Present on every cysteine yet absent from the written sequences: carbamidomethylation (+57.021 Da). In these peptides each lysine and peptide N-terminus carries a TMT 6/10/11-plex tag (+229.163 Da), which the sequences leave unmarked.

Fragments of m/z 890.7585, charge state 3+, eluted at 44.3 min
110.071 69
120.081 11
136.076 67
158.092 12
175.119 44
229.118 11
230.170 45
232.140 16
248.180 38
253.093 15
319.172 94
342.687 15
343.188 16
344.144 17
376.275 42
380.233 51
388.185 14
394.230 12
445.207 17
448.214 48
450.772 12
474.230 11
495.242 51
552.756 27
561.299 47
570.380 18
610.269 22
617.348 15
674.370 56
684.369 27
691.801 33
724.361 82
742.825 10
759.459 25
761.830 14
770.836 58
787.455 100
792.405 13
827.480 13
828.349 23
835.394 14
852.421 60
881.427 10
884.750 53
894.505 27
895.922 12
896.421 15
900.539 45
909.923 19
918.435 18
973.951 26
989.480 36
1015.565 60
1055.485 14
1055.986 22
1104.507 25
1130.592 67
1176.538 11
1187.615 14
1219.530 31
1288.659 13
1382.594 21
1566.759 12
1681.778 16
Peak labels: {"y1": 175.119, "y2": 232.140, "y3": 319.172, "y4": 448.214, "y5": 561.299, "y6": 724.361, "y7": 852.421, "y8": 989.480, "y8^2+": 495.242, "y9": 1104.507, "y9^2+": 552.756, "y10": 1219.530, "y10^2+": 610.269, "y11": 1382.594, "y11^2+": 691.801, "y13^2+": 770.836, "y14^2+": 828.349, "b3": 617.348, "b4": 674.370, "b5": 787.455, "b6": 900.539, "b7": 1015.565, "b8": 1130.592, "b9": 1187.615, "b10": 1288.659, "b12": 1566.759, "b13": 1681.778, "b14^2+": 909.923, "b15^2+": 973.951, "b16^2+": 1055.485, "b18^2+": 1176.538, "y1-NH3": 158.092, "y7-NH3": 835.394, "y13-H2O^2+": 761.830, "a5": 759.459, "prec-H2O^3+": 884.750, "LD internal": 229.118, "DH internal": 253.093, "LDD internal": 344.144, "imm H": 110.071, "imm Y": 136.076, "intact tag": 230.170, "b16^2+ isotope": 1055.986}
Assignment: Q[Ammonia-loss]LYGILDDGTYDDHQYLESGR
Conf.: 0.70
Also possible: none
Neutral mass: 2669.254 Da

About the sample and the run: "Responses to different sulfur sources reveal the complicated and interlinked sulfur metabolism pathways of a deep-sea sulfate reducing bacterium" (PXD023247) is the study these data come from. Taxonomy: Oceanidesulfovibrio marinus. Sample details: run type: fraction series; strain: CS1; material: cells. Proteins were subjected to digestion with trypsin. The mass spectrometer used was Q Exactive Plus, with HCD as the fragmentation method.